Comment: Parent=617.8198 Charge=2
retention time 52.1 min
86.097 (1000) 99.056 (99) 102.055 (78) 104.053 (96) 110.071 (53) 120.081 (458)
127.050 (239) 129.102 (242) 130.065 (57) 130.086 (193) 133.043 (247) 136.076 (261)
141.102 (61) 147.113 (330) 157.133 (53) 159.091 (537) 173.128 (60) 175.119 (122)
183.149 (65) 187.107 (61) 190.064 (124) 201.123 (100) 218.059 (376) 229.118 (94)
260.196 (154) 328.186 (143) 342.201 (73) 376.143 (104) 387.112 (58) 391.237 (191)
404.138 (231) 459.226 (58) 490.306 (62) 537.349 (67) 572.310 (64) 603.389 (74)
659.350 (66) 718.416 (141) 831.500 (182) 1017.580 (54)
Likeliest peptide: C[Carbamidomethyl]GWLDLVMIK
Confidence in the match: 99%
Modified residues: carbamidomethylation on C1 | Mass error: +0.0 ppm | Backbone bonds with an ion: 8 of 9 | Source protein: Adenylosuccinate synthetase (purA, A3DK09) | Protein positions: 306-315 | Order not shown by the fragments: C1-G2
What each peak is:
- 86.097: imm. L/I
- 104.053: imm. M
- 129.102: y1-H2O
- 130.086: y1-NH3
- 133.043: a1
- 147.113: y1
- 159.091: imm. W
- 190.064: a2
- 201.123: int LD-CO
- 218.059: b2
- 229.118: int LD
- 260.196: y2
- 328.186: int DLV
- 342.201: int LDL
- 376.143: a3
- 391.237: y3
- 404.138: b3
- 459.226: int DLVM
- 490.306: y4
- 603.389: y5
- 718.416: y6
- 831.500: y7
- 1017.580: y8

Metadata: A cellulose-degrading, methane-producing microbial consortium (SEM1b) enriched from a biogas reactor was grown on spruce cellulose and sampled over its life cycle at eight time points in triplicate flasks. Metaproteomics, with metatranscriptomics and metabolomics, was used to estimate absolute protein and RNA levels and protein-to-RNA ratios per population over time. Conditions of this sample: organism: SEM1b microbial consortium (Ruminiclostridium thermocellum, Coprothermobacter proteolyticus, Methanothermobacter thermautotrophicus and others); material: cells from culture; medium: spruce cellulose medium; time: 13 h. The digest was prepared with trypsin. MS2 spectra: HCD, acquired on Q Exactive.